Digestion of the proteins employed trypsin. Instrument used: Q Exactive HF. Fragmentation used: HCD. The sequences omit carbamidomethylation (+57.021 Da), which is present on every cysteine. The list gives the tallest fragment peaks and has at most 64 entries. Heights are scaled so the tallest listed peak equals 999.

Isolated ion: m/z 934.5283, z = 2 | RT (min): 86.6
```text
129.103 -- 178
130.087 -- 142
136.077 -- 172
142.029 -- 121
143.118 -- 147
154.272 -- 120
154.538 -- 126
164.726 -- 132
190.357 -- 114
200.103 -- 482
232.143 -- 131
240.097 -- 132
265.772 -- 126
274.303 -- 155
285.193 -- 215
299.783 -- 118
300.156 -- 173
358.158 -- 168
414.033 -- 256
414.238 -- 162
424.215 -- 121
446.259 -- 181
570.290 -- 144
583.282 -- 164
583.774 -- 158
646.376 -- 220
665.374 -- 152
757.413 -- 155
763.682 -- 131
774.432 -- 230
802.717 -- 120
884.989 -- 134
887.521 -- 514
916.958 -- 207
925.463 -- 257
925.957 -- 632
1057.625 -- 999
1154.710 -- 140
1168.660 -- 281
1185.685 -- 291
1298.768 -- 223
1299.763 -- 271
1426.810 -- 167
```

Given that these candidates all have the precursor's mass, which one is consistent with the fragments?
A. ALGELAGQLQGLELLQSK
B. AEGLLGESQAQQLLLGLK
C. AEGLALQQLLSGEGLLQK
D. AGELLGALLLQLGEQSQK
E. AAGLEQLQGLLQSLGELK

Candidate E. b and y ions that find a matching peak: 1 for A, 0 for B, 3 for C, 0 for D and 10 for E.

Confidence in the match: very strong, 99%
Assignments: 1057.63 -> y_10, 887.52 -> y_8, 200.10 -> b_3, 1185.69 -> y_11, 1168.66 -> y_11-NH3, 1299.76 -> y_12 13C, 774.43 -> y_7, 1298.77 -> y_12, 646.38 -> y_6, 446.26 -> y_4, 129.10 -> y_1-H2O, 300.16 -> int GLE, 1426.81 -> y_13, 757.41 -> y_7-NH3, 570.29 -> b_6, 130.09 -> y_1-NH3, 424.22 -> b_5-H2O